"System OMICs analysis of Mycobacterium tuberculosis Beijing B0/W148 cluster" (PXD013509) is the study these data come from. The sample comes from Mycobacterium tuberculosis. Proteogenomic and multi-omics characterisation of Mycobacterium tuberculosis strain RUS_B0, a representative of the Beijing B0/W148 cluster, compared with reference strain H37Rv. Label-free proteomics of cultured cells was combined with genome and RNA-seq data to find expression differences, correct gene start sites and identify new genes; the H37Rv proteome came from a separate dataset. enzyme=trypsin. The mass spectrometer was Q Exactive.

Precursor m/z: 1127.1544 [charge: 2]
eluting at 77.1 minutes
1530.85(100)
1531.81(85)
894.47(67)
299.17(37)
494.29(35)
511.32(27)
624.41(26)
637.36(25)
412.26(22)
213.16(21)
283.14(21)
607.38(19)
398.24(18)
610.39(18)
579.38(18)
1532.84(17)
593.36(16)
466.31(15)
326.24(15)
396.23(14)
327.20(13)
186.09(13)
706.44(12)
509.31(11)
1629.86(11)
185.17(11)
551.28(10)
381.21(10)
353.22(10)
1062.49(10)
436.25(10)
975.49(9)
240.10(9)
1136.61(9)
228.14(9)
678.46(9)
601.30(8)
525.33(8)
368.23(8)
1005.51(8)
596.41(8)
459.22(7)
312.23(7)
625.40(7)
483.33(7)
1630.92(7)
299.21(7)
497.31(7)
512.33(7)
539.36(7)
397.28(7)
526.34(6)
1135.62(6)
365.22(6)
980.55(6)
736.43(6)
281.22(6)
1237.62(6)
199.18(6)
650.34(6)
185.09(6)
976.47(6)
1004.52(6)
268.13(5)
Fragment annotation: 185.17 a2, 213.16 b2, 283.14 internal PGQ, 299.17 internal LAN, 326.24 b3, 327.20 internal NLV, 365.22 y3, 396.23 internal PGQI, 397.28 b4, 398.24 internal ANLV, 436.25 y4, 459.22 internal PFVD, 483.33 a5, 494.29 b5-NH3, 509.31 internal PGQIL, 511.32 b5, 551.28 y5, 596.41 a6, 607.38 b6-NH3, 624.41 b6, 706.44 b7-NH3, 894.47 y8, 1004.52 y9-H2O, 1005.51 y9-NH3, 1135.62 y10, 1530.85 y14
Leading candidate: VLLANLVPGQILQPFVDAAFK (secure)
Formula: C108H173N25O27 | Share of listed intensity explained: 54% | Backbone bonds with an ion: 11 of 20 | Organism: Mycobacterium tuberculosis | Precursor neutral mass: 2252.294 Da | Stretches of unproven order: V1-L2, P8-I11, L12-Q13, P14-V16, A19-K21